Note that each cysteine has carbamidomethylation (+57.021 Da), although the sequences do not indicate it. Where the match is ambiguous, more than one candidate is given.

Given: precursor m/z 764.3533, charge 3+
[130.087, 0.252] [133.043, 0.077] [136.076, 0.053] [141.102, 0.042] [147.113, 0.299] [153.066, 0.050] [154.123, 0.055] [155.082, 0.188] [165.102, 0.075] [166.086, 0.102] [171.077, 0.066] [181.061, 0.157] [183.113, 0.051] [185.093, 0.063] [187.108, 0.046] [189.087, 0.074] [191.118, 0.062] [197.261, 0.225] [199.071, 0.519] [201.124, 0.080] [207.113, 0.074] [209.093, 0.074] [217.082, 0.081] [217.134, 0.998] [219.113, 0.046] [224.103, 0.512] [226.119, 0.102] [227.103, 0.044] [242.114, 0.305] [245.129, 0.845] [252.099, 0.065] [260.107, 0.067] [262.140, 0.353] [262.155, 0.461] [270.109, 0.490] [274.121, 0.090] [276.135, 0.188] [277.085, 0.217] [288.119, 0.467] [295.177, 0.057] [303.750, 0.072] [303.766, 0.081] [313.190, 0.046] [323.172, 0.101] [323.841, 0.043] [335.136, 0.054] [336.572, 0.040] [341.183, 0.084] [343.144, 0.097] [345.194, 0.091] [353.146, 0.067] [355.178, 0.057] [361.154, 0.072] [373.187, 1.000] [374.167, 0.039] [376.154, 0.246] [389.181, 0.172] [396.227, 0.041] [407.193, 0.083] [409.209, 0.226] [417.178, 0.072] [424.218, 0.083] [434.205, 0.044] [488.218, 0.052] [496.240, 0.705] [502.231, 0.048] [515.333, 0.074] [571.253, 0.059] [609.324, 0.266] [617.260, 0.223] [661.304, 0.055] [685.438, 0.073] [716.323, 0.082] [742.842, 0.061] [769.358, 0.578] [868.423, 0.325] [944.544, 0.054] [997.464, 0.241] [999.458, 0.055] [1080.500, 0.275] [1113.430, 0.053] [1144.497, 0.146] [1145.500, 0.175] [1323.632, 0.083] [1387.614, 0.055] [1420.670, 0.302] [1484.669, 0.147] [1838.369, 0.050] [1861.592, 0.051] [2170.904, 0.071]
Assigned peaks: 130.087 is y(1)-NH3 | 133.043 is immonium C(cam) | 147.113 is y(1) | 189.087 is a(2) | 199.071 is b(2)-H2O | 217.082 is b(2) | 224.103 is internal PGS-H2O | 242.114 is internal PGS | 262.140 is y(2) | 270.109 is b(3)-H2O | 288.119 is b(3) | 341.183 is internal PGSV | 343.144 is internal CIS-H2O | 361.154 is internal CIS | 373.187 is internal PFQ | 376.154 is internal VM[+15.9949]E | 409.209 is y(3) | 417.178 is b(4)-H2O | 488.218 is internal PGSVM[+15.9949] | 496.240 is y(4) | 502.231 is internal EVCI | 609.324 is y(5) | 617.260 is internal PGSVM[+15.9949]E | 661.304 is b(6)-H2O | 742.842 is y(13)²⁺ | 769.358 is y(6) | 868.423 is y(7) | 997.464 is y(8) | 1080.500 is y(9)-CH4SO | 1144.497 is y(9) | 1145.500 is y(9)+i | 1323.632 is y(12)-CH4SO | 1387.614 is y(12) | 1420.670 is y(13)-CH4SO | 1484.669 is y(13)
Candidate: ESAFPFQPGSVM[+15.9949]EVCISFDK, probability 99%
PTMs: oxidation on M12; Elemental formula: C102H151N23O33S2; Mass error: +4.1 ppm; Share of listed intensity explained: 58%; Backbone bonds with an ion: 13 of 19; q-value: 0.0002; Measured neutral mass: 2290.038 Da; Order not fixed by the main ion series: E1-S2, F4-Q7, G9-V11

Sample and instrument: Biological source: Equus caballus. Sample details: material: dental pulp of cheek tooth; extract: guanidine hydrochloride extract. The enzyme used for digestion was trypsin. The data come from Q Exactive HF.